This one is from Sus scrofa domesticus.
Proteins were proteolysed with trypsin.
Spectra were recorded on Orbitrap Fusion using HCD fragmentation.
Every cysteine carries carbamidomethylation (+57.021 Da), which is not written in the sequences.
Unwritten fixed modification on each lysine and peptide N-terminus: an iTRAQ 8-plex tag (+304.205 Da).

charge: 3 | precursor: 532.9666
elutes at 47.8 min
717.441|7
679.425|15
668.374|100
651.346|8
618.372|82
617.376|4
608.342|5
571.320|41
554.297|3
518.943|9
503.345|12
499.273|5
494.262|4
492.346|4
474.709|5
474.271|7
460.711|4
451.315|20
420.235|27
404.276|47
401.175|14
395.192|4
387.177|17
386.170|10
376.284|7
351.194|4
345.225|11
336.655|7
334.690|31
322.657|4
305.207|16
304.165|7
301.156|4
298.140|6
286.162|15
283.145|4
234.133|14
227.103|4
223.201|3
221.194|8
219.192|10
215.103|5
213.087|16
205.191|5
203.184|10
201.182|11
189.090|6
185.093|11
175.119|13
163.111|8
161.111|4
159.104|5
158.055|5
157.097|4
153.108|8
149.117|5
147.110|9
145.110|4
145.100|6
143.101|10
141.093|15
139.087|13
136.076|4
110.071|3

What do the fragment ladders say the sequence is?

Precursor record: m/z 532.9666 | charge 3+ | neutral mass 1595.878 Da.

y ladder (C-terminus first), start = water + proton (19.018):
y1 175.119: +156.101 = R
y3 345.225: +170.106 = perhaps A + V, or G + L/I (order unknown)
y4 474.271: +129.046 = E
y5 571.320: +97.049 = P
y6 668.374: +97.054 = P
Taking the last y ion from MH+ leaves 928.51 = a gap, left open

b series, reading in from the N-terminus, initial value a proton (1.007):
b1 404.276: +403.269 = V with the terminal +304.21
b2 503.345: +99.069 = V
b3 618.372: +115.027 = D
b4 717.441: +99.069 = V

Across the two ladders, b 717.441 to the complement of y 668.374: 212.08 = perhaps D + P (order unknown)

Putting the steps together: VVDV<212.08>PPE<170.106>R. This is not a full sequence.

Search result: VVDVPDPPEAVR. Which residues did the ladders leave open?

The gap of 212.08 is PD, calculated 212.080.
The gap of 170.106 is AV, calculated 170.106.
Peptide mass: 1595.883 Da (calculated).

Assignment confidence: 0.99
Peak identities:
- 175.12: y1
- 345.23: y3
- 474.27: y4
- 571.32: y5
- 286.16: y5++
- 668.37: y6
- 334.69: y6++
- 404.28: b1
- 503.35: b2
- 618.37: b3
- 717.44: b4
- 554.30: y5-NH3
- 651.35: y6-NH3
- 376.28: a1
- 185.09: internal PD-CO
- 213.09: internal PD
- 215.10: internal VD
- 227.10: internal PE
- 298.14: internal PEA
- 395.19: internal PPEA
- 494.26: internal PPEAV